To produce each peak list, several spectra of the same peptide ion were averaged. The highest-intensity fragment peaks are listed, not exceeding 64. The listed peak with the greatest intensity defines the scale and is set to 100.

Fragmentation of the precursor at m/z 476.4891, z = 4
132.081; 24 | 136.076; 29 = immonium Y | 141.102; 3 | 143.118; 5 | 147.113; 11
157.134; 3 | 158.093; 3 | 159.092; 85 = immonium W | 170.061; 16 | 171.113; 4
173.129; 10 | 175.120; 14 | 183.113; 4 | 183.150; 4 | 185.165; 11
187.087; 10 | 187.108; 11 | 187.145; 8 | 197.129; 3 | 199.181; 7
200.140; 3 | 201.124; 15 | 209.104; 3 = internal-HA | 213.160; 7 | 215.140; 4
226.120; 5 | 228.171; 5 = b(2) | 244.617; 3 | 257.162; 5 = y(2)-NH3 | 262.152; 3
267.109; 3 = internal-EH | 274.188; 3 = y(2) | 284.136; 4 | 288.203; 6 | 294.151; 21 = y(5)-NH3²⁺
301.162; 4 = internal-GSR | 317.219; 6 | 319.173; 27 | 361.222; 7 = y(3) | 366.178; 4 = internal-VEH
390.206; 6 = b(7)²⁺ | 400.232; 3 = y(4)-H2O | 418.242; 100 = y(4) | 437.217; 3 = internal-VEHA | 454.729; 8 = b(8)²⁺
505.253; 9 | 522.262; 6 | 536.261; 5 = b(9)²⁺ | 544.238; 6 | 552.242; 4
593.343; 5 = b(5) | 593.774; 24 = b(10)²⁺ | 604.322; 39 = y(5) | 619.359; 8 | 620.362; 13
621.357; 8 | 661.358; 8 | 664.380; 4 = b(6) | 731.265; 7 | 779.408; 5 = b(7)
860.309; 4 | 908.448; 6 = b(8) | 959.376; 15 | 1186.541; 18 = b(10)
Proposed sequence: VKVEHADEYDLWGSRV [very high]
Elemental formula: C85H127N23O27 | Share of listed intensity explained: 55% | Backbone bonds with an ion: 11 of 15

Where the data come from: Derived from Escherichia coli. The fragments were produced by HCD.